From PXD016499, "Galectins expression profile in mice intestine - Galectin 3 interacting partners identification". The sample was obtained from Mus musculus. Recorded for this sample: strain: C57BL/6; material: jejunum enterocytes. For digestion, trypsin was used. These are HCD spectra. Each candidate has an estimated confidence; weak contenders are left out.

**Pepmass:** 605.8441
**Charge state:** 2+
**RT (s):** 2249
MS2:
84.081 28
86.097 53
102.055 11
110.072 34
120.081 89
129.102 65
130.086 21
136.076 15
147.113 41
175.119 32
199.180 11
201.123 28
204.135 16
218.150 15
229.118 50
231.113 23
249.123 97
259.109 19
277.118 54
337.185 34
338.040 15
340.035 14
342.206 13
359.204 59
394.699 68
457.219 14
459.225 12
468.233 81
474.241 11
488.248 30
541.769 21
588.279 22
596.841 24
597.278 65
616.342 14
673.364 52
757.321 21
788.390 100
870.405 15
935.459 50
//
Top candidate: (ac)-VSIRPAPETAK (confidence 0.60)
Neutral mass: 1209.674 Da
Fragment annotation: 147.113 -> y1, 218.150 -> y2, 229.118 -> b2, 342.206 -> b3, 129.102 -> y1-H2O, 130.086 -> y1-NH3, 201.123 -> a2, 596.841 -> parent-H2O^2, 84.081 -> K-NH3 immonium, 86.097 -> L/I immonium, 102.055 -> E immonium